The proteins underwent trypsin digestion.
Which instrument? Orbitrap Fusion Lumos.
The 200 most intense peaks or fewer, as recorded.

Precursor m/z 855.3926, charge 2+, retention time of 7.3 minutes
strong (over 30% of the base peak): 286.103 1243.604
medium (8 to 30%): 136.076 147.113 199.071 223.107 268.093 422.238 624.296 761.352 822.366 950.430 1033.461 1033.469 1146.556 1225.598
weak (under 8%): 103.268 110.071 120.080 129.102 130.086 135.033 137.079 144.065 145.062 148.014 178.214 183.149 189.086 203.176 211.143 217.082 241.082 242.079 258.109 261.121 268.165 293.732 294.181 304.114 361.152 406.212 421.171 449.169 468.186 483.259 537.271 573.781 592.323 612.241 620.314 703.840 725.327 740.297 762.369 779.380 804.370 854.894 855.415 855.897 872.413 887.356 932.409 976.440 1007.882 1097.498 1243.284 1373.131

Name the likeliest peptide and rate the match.
DTSYPLGSQHSDGAFK - 0.99

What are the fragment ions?
mz,ion
110.071,immonium H
120.080,immonium F
129.102,y1-H2O
130.086,y1-NH3
136.076,immonium Y
137.079,immonium Y isotope
147.113,y1
183.149,int PL-CO
189.086,a2
199.071,b2-H2O
211.143,int PL
217.082,b2
261.121,int YP
268.165,int PLG
286.103,b3-H2O
294.181,y2
304.114,b3
422.238,y4
449.169,b4-H2O
468.186,int QHSD
483.259,int PLGSQ
537.271,y5
573.781,y11++
620.314,int PLGSQH
624.296,y6
703.840,y13++
761.352,y7
932.409,b9-NH3
976.440,y9
1033.469,y10
1146.556,y11
1225.598,y12-H2O
1243.604,y12

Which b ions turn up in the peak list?
b2 and b3.